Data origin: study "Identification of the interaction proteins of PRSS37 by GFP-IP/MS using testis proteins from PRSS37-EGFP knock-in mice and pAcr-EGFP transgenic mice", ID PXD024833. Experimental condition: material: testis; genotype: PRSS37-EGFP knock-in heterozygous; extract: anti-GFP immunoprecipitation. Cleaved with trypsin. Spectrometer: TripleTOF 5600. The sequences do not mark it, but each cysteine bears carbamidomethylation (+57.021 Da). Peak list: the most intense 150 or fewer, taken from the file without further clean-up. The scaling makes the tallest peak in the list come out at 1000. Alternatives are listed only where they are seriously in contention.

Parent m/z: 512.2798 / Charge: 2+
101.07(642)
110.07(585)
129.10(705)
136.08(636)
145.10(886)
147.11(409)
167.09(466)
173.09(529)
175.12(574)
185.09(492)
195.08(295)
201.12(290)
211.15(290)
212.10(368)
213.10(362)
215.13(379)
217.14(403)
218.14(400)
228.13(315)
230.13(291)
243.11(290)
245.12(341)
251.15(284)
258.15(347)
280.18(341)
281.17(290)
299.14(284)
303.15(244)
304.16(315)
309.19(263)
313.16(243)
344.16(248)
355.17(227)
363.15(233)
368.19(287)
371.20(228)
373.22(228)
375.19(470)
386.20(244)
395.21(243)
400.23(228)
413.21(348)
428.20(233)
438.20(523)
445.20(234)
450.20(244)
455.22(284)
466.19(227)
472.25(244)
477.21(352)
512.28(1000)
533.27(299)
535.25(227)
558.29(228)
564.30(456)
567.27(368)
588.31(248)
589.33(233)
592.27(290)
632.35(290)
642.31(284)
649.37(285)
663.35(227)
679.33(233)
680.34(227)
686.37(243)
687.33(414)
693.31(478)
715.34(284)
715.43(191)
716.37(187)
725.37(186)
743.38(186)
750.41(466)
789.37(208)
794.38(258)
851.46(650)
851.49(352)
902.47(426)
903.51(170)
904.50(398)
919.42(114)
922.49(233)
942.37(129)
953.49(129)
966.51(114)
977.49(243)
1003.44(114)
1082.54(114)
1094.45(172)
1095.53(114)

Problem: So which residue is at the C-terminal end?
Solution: Lysine (K).

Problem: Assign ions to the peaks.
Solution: 147.11 -> y1 +K | 649.37 -> y5 | 750.41 -> y6 +T | 851.46 -> y7 +T | 922.49 -> y8 +A | 173.09 -> b2 +TA | 375.19 -> b4 +TT | 129.10 -> y1-H2O | 632.35 -> y5-NH3 | 904.50 -> y8-H2O | 145.10 -> a2

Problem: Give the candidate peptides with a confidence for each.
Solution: TATTQNFLK - 0.95

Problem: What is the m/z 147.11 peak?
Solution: The peak at m/z 147.11 belongs to y1, i.e. the last residue (K), charge 1+.

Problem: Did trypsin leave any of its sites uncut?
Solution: None were missed.